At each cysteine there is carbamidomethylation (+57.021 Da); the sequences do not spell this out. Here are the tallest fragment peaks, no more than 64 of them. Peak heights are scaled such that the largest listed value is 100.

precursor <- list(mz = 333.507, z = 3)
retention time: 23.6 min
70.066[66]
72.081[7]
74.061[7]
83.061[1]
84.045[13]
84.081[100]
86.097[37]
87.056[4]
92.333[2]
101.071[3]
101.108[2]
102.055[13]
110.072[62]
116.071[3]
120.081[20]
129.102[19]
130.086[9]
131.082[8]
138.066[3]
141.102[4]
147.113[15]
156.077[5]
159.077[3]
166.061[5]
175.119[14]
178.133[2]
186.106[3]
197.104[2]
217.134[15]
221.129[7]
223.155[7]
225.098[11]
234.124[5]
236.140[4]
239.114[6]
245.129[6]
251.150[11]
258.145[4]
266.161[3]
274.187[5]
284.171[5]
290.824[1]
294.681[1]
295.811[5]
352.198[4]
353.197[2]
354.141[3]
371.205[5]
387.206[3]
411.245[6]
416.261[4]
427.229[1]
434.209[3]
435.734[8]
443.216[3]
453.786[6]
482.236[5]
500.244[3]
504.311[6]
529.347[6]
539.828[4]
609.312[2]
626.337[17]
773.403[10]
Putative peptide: LHTFESHK (prob. 99%)
PTMs: none; Molecular formula: C45H67N13O13; Theoretical neutral mass: 997.4981 Da; Cleavages seen: 7 of 7; Residues whose order the peaks leave open: none
Annotated peaks:
y1(2+) 74.061
imm(E-H2O) 84.045
imm(K-NH3) 84.081
imm(L/I) 86.097
imm(K) 101.108
imm(E) 102.055
imm(H) 110.072
imm(F) 120.081
y1-H2O 129.102
y1-NH3 130.086
y1 147.113
y3(2+) 186.106
a2 223.155
b2 251.150
y2-H2O 266.161
y2 284.171
y7(3+) 295.811
b3 352.198
y3-H2O 353.197
int(ESH) 354.141
y3 371.205
y7-H2O(2+) 434.209
y7(2+) 443.216
y4-H2O 482.236
y4 500.244

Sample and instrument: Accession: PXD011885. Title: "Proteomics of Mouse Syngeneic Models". The origin of the sample is Mus musculus. Sample details: strain: LLCsr; tumor type: lung cancer; extract: membrane-enriched fraction. Proteins were subjected to digestion with trypsin. Setup: Q Exactive, HCD.